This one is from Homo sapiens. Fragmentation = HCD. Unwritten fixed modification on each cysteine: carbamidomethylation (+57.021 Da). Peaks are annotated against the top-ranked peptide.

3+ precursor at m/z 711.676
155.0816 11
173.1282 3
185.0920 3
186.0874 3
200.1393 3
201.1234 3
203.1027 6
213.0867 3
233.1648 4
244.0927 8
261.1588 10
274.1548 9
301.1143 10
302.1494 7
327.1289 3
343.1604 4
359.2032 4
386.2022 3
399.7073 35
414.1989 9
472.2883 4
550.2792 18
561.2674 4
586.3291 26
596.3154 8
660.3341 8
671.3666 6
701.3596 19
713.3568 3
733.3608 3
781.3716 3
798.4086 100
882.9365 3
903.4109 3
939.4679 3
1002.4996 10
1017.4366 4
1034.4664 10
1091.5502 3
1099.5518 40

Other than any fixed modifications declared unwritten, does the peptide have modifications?
No, there is none to report.

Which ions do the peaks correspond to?
y2 +PS (203.10) | y3 +R (359.20) | y4 +I (472.29) | y5 +N (586.33) | y6 +D (701.36) | y7 +P (798.41) | y7 2+ (399.71) | y9 +GF (1002.50) | y10 +P (1099.55) | y10 2+ (550.28) | b3 +GGA (186.09) | b4 +D (301.11) | b5 +L (414.20) | b6 +F (561.27) | b7 +V (660.33) | b9 +EN (903.41) | b10 +M (1034.47) | y2-H2O (185.09) | b10-NH3 (1017.44) | a5 (386.20) | internal-PG (155.08) | internal-PD (213.09) | internal-LF-CO (233.16) | internal-EN (244.09) | internal-LF (261.16) | internal-PGF (302.15) | internal-PDN (327.13) | internal-VEN (343.16) | internal-PDNIR (596.32)

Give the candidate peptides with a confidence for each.
GGADLFVENMPGFPDNIRPS - 99%

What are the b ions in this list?
b3, b4, b5, b6, b7, b9 and b10.

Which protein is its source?
Adipocyte plasma membrane-associated protein (APMAP, Q9HDC9), residues 292 to 311.

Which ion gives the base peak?
m/z 798.4086 is assigned as y7, that is, the last 7 residues (PDNIRPS), charge 1+.